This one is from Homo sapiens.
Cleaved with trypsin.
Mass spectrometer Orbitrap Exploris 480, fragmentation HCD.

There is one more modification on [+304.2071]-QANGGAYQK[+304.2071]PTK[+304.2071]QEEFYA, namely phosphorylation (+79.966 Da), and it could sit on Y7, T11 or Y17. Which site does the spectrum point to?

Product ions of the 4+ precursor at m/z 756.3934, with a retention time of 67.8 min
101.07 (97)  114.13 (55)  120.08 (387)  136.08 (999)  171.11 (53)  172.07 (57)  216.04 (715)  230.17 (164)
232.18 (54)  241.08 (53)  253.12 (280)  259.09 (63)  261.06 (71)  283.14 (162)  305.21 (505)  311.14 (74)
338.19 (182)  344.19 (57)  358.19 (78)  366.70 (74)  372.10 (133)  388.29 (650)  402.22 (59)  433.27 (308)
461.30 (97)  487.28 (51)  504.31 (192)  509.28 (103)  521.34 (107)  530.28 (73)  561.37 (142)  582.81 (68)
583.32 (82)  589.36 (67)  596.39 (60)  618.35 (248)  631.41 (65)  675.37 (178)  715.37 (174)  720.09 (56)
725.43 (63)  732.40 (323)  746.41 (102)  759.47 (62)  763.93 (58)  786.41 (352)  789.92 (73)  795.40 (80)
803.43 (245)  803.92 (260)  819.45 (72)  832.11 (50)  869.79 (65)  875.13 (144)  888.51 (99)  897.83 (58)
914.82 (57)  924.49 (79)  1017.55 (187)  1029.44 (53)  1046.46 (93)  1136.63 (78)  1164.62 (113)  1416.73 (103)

Result: site Y7, [+304.2071]-QANGGAY[+79.9663]QK[+304.2071]PTK[+304.2071]QEEFYA. Ion evidence (b9^2 at 803.92, b7 at 1046.46 and y9 at 1416.73) fits Y7, not T11. Checked against y2 at 253.12, b9^2 at 803.92 and b15^3 at 875.13: Y7 fits, no fit for Y17.

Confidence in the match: firm, 99%
Peak assignments:
Imm-Q	101.07
Imm-F	120.08
Imm-Y	136.08
int NG	172.07
Imm-Y(ph)	216.04
int EE-H2O	241.08
y2	253.12
int EE	259.09
int FY-CO	283.14
tag ion	305.21
int FY	311.14
int Y[+79.9663]Q	372.10
b1	433.27
b2-NH3	487.28
b2	504.31
int QK[+304.2071]	561.37
b3	618.35
int K[+304.2071]PT	631.41
b4	675.37
b5-NH3	715.37
b5	732.40
b12^3	746.41
int QK[+304.2071]PT	759.47
b6-NH3	786.41
b9-NH3^2	795.40
b6	803.43
b9^2	803.92
int K[+304.2071]QEE	819.45
b14^3	832.11
b15^3	875.13
int PTK[+304.2071]QE	888.51
int PTK[+304.2071]QEE	1017.55
b7-NH3	1029.44
b7	1046.46
y9	1416.73